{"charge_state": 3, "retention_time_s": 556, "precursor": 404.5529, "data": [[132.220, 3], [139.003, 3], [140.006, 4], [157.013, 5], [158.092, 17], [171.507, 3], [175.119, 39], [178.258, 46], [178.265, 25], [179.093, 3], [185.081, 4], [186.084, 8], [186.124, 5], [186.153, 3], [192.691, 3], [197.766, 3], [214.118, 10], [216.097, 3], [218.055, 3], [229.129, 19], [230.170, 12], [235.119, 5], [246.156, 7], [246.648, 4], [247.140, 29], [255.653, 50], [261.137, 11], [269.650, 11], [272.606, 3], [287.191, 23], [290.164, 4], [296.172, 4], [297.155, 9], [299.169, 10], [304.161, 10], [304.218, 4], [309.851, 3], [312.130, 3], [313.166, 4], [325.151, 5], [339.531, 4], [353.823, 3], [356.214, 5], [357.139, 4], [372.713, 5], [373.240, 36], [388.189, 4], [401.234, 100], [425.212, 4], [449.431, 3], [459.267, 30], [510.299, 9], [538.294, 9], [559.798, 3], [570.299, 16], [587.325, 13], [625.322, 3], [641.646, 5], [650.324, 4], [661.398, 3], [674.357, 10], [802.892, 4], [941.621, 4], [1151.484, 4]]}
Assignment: [TMT6plex]-GNHSQGGVAR
Probability: 0.99
Modifications: a TMT 6/10/11-plex tag on the N-terminus | Molecular formula: C46[13C]4H83N18[15N]O16 | Precursor error: -0.1 ppm | Intensity explained: 56% | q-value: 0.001
Peaks accounted for:
158.092 → y(1)-NH3
175.119 → y(1)
214.118 → GGV internal
216.097 → SQ internal
229.129 → y(2)-NH3
230.170 → tag ion
246.156 → y(2)
261.137 → b(3)-NH3(2+)
269.650 → b(3)(2+)
287.191 → b(1)
304.161 → b(4)-H2O(2+)
313.166 → b(4)(2+)
373.240 → a(2)
401.234 → b(2)
425.212 → b(7)-H2O(2+)
459.267 → y(5)
510.299 → a(3)
538.294 → b(3)
570.299 → y(6)-NH3
587.325 → y(6)
625.322 → b(4)
674.357 → y(7)

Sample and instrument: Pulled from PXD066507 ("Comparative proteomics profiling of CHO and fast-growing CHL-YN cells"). Sample organism: Cricetulus griseus. Sample conditions: tmt channels: CHO-K1-IgG cells, CHL-YN-IgG cells, lung tissue (triplicates); fraction: 23. Protein digestion was performed with trypsin. The measurements used Orbitrap Fusion Lumos as the mass spectrometer and HCD for fragmentation.